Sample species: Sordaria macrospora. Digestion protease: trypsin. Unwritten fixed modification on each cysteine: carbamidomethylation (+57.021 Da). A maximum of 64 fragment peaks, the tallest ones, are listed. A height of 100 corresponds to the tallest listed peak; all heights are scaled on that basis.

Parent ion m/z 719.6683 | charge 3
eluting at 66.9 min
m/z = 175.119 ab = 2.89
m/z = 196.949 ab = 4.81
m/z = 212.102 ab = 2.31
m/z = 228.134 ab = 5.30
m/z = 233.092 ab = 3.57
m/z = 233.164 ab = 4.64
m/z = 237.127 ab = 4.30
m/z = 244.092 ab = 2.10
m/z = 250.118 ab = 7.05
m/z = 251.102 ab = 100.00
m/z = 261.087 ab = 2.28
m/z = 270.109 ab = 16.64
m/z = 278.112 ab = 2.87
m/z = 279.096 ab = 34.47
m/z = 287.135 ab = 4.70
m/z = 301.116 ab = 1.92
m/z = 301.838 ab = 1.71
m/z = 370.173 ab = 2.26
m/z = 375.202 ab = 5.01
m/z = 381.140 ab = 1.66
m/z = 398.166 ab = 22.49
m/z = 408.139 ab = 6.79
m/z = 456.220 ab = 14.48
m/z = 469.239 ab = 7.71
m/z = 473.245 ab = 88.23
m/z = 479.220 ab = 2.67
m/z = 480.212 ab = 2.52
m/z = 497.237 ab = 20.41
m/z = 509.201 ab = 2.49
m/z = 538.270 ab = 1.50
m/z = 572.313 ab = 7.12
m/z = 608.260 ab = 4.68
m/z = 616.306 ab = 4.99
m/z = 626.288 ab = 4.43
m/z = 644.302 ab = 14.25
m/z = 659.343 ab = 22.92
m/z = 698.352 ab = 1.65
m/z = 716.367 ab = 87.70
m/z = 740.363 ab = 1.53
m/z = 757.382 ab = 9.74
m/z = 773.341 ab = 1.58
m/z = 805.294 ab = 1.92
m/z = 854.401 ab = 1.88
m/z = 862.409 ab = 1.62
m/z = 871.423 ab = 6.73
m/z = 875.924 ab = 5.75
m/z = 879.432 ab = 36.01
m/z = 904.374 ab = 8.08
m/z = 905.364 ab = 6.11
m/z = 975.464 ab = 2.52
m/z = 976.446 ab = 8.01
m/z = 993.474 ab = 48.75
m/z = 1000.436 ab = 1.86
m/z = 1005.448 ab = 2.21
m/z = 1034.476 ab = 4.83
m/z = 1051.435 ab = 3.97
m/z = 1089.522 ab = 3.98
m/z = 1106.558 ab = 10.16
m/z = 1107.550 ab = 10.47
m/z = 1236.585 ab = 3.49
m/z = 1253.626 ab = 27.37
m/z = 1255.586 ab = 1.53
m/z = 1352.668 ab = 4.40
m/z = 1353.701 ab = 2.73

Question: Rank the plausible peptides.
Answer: DYEPGDQVFINYGSVPNSR
Confidence: 0.99

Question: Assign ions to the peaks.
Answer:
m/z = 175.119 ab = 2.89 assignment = y1+
m/z = 196.949 ab = 4.81 assignment = ?
m/z = 212.102 ab = 2.31 assignment = internal-PN
m/z = 228.134 ab = 5.30 assignment = internal-QV
m/z = 233.092 ab = 3.57 assignment = ?
m/z = 233.164 ab = 4.64 assignment = ?
m/z = 237.127 ab = 4.30 assignment = y4++
m/z = 244.092 ab = 2.10 assignment = internal-DQ
m/z = 250.118 ab = 7.05 assignment = internal-NY-CO
m/z = 251.102 ab = 100.00 assignment = a2+
m/z = 261.087 ab = 2.28 assignment = b2-H2O+
m/z = 270.109 ab = 16.64 assignment = internal-PGD
m/z = 278.112 ab = 2.87 assignment = internal-NY
m/z = 279.096 ab = 34.47 assignment = b2+
m/z = 287.135 ab = 4.70 assignment = ?
m/z = 301.116 ab = 1.92 assignment = internal-GDQ
m/z = 301.838 ab = 1.71 assignment = ?
m/z = 370.173 ab = 2.26 assignment = ?
m/z = 375.202 ab = 5.01 assignment = internal-QVF
m/z = 381.140 ab = 1.66 assignment = ?
m/z = 398.166 ab = 22.49 assignment = internal-PGDQ
m/z = 408.139 ab = 6.79 assignment = b3+
m/z = 456.220 ab = 14.48 assignment = y4-NH3+
m/z = 469.239 ab = 7.71 assignment = ?
m/z = 473.245 ab = 88.23 assignment = y4+
m/z = 479.220 ab = 2.67 assignment = ?
m/z = 480.212 ab = 2.52 assignment = ?
m/z = 497.237 ab = 20.41 assignment = y9++
m/z = 509.201 ab = 2.49 assignment = ?
m/z = 538.270 ab = 1.50 assignment = ?
m/z = 572.313 ab = 7.12 assignment = y5+
m/z = 608.260 ab = 4.68 assignment = ?
m/z = 616.306 ab = 4.99 assignment = ?
m/z = 626.288 ab = 4.43 assignment = ?
m/z = 644.302 ab = 14.25 assignment = internal-PGDQVF
m/z = 659.343 ab = 22.92 assignment = y6+
m/z = 698.352 ab = 1.65 assignment = y7-H2O+
m/z = 716.367 ab = 87.70 assignment = y7+
m/z = 740.363 ab = 1.53 assignment = ?
m/z = 757.382 ab = 9.74 assignment = ?
m/z = 773.341 ab = 1.58 assignment = ?
m/z = 805.294 ab = 1.92 assignment = b7+
m/z = 854.401 ab = 1.88 assignment = ?
m/z = 862.409 ab = 1.62 assignment = y8-NH3+
m/z = 871.423 ab = 6.73 assignment = ?
m/z = 875.924 ab = 5.75 assignment = ?
m/z = 879.432 ab = 36.01 assignment = y8+
m/z = 904.374 ab = 8.08 assignment = b8+
m/z = 905.364 ab = 6.11 assignment = ?
m/z = 975.464 ab = 2.52 assignment = y9-H2O+
m/z = 976.446 ab = 8.01 assignment = y9-NH3+
m/z = 993.474 ab = 48.75 assignment = y9+
m/z = 1000.436 ab = 1.86 assignment = ?
m/z = 1005.448 ab = 2.21 assignment = ?
m/z = 1034.476 ab = 4.83 assignment = ?
m/z = 1051.435 ab = 3.97 assignment = b9+
m/z = 1089.522 ab = 3.98 assignment = y10-NH3+
m/z = 1106.558 ab = 10.16 assignment = y10+
m/z = 1107.550 ab = 10.47 assignment = ?
m/z = 1236.585 ab = 3.49 assignment = ?
m/z = 1253.626 ab = 27.37 assignment = y11+
m/z = 1255.586 ab = 1.53 assignment = ?
m/z = 1352.668 ab = 4.40 assignment = ?
m/z = 1353.701 ab = 2.73 assignment = ?

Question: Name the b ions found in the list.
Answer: b2, b3, b7, b8 and b9.

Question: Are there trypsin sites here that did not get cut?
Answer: None.